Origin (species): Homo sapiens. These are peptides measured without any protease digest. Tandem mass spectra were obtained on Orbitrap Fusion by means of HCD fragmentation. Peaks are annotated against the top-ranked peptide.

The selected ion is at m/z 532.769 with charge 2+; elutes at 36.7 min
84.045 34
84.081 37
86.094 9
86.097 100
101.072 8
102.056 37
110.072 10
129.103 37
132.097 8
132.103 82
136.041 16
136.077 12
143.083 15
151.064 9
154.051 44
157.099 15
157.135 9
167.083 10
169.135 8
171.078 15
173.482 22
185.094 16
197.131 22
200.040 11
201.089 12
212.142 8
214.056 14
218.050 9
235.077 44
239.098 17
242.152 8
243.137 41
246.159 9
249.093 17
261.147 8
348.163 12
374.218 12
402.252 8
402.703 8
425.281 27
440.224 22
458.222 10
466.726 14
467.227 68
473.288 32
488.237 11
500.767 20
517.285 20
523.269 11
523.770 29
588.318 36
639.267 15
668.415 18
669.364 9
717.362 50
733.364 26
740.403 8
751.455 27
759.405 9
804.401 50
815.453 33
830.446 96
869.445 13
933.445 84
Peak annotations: 132.103 y1; 261.147 y2; 517.285 b4; 733.364 b6; 804.401 b7; 402.703 b7++; 933.445 b8; 467.227 b8++; 243.137 y2-H2O; 212.142 b2-CH4SO; 669.364 b6-CH4SO; 740.403 b7-CH4SO; 869.445 b8-CH4SO; 458.222 b8-H2O++; 523.770 precursor-H2O++; 84.045 immonium E-H2O; 84.081 immonium K-NH3; 86.097 immonium L/I; 101.072 immonium Q; 102.056 immonium E
Shortlist:
- KM(ox)LQTDAEL [0.99]
Mods: oxidation on M2
Chemical formula: C44H77N11O17S
Theoretical neutral mass: 1063.5220 Da
Bonds covered: 4 of 8
Protein: Probable E3 ubiquitin-protein ligase HERC3 (HERC3, Q15034)
Location: 664-672
Species: Homo sapiens
Measured neutral mass: 1063.523 Da
Apparently also in the isolation window: SM(ox)LEDVQRA, 2+, precursor 532.76. Ions: 235.077 b2; 246.159 y2; 348.163 b3; 374.218 y3; 473.288 y4; 588.318 y5; 717.362 y6; 830.446 y7